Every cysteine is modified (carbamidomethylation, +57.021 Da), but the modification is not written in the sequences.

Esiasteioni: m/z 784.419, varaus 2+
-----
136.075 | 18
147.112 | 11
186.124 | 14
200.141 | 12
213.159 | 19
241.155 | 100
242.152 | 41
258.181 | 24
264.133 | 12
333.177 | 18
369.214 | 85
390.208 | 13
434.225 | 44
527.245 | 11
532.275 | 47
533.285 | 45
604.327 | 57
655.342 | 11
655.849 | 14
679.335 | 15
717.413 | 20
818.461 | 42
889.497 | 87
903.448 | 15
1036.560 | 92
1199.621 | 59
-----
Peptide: (fo)-VIQYFATIAVTGEK
Estimated confidence: fairly high
Monoisotopic mass: 1566.8294 Da
Cleavages seen: 11 of 13
Observed mass: 1566.823 Da
Residues the ladder does not order: V1-I2, G12-E13
Peak assignments:
| m/z | ion |
|---|---|
| 147.112 | y1 |
| 333.177 | y3 |
| 434.225 | y4 |
| 533.285 | y5 |
| 604.327 | y6 |
| 717.413 | y7 |
| 818.461 | y8 |
| 889.497 | y9 |
| 1036.560 | y10 |
| 1199.621 | y11 |
| 241.155 | b2 |
| 369.214 | b3 |
| 532.275 | b4 |
| 679.335 | b5 |
| 655.342 | y12-H2O^2 |
| 213.159 | a2 |
| 242.152 | int. IQ |
| 136.075 | Imm-Y |
| 655.849 | y12-H2O^2 M+1 |

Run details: Biological source: Mus musculus. Protein digestion was performed with trypsin. Acquisition details: instrument Orbitrap Fusion Lumos, fragmentation HCD.